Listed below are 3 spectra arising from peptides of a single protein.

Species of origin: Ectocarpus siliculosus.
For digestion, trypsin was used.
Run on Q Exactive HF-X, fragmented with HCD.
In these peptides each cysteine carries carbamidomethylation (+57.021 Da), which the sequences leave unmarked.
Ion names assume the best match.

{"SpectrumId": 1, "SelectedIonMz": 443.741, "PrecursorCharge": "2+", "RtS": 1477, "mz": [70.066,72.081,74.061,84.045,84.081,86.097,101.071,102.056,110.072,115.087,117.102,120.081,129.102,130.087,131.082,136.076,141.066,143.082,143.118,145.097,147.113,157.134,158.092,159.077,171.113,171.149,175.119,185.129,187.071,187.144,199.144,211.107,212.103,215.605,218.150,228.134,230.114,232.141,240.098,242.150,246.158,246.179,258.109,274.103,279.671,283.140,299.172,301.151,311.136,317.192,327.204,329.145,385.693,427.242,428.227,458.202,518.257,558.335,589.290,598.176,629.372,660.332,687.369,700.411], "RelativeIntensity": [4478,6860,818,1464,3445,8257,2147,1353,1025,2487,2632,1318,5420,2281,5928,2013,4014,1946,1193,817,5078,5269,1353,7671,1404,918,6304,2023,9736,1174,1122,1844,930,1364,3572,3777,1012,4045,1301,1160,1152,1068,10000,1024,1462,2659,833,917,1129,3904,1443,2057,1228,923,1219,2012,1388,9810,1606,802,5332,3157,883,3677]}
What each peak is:
175.12 y1 +R
246.16 y2 +A
317.19 y3 +A
558.34 y5 +LQ
279.67 y5²⁺
629.37 y6 +A
700.41 y7 +A
187.07 b2 +AD
258.11 b3 +A
329.15 b4 +A
158.09 y1-NH3
427.24 y4-H2O
428.23 y4-NH3
240.10 b3-H2O
311.14 b4-H2O
159.08 a2
230.11 a3
301.15 a4
115.09 int(AA-CO)
143.08 int(AA)
157.13 int(AL-CO)
185.13 int(AL)
242.15 int(LQ)
84.05 imm. Q-NH3
86.10 imm. L/I
101.07 imm. Q
Matches:
1. ADAALQAAR | firm

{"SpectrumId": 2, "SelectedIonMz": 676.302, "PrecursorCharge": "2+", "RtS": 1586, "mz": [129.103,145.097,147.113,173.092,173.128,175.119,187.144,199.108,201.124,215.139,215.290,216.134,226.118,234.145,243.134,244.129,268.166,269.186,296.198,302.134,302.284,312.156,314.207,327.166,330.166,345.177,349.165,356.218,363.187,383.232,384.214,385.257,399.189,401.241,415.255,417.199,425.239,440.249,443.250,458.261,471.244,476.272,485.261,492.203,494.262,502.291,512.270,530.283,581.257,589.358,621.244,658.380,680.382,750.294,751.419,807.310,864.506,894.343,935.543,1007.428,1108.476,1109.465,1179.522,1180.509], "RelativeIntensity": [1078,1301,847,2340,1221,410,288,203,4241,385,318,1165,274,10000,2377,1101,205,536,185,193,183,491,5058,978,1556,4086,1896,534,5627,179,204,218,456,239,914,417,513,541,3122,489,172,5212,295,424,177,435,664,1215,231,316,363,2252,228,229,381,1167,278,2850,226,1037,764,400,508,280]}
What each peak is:
492.20 y4
621.24 y5 +E
750.29 y6 +E
807.31 y7 +G
894.34 y8 +S
1007.43 y9 +L
1108.48 y10 +T
1179.52 y11 +A
173.09 b2 +TA
244.13 b3 +A
345.18 b4 +T
458.26 b5 +L
581.26 y11-H2O²⁺
226.12 b3-H2O
327.17 b4-H2O
440.25 b5-H2O
145.10 a2
216.13 a3
Matches:
1. TAATLSGEESRDD | firm

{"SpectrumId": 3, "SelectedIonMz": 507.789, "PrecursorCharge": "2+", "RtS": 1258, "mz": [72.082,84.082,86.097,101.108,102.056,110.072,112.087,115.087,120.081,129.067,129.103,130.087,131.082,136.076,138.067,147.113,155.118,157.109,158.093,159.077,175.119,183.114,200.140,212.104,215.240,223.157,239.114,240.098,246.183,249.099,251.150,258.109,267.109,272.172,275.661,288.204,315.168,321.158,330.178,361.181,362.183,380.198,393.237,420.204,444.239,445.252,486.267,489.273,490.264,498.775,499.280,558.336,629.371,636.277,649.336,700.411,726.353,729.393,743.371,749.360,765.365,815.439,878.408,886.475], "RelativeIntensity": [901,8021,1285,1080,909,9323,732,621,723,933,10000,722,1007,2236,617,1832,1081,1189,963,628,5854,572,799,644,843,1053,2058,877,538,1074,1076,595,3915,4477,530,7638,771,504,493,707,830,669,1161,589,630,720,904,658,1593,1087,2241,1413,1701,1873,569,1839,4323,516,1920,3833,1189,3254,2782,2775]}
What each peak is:
175.12 y1 +R
445.25 y4 +QAA
558.34 y5 +L
629.37 y6 +A
700.41 y7 +A
815.44 y8 +D
886.48 y9 +A
200.14 b2 +KA
315.17 b3 +D
157.11 y1-H2O
158.09 y1-NH3
183.11 b2-NH3
101.11 a1
499.28 p-NH3²⁺
258.11 int(ADA)
84.08 imm. K-NH3
86.10 imm. L/I
112.09 imm. R-NH3
Matches:
1. KADAALQAAR | firm

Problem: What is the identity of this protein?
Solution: Uncharacterized protein (Esi_0186_0017, D8LH17).

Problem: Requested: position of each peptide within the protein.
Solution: KADAALQAAR (491-500), ADAALQAAR (492-500), TAATLSGEESRDD (656-668).

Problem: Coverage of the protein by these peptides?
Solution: They cover 23 of 668 residues (3%).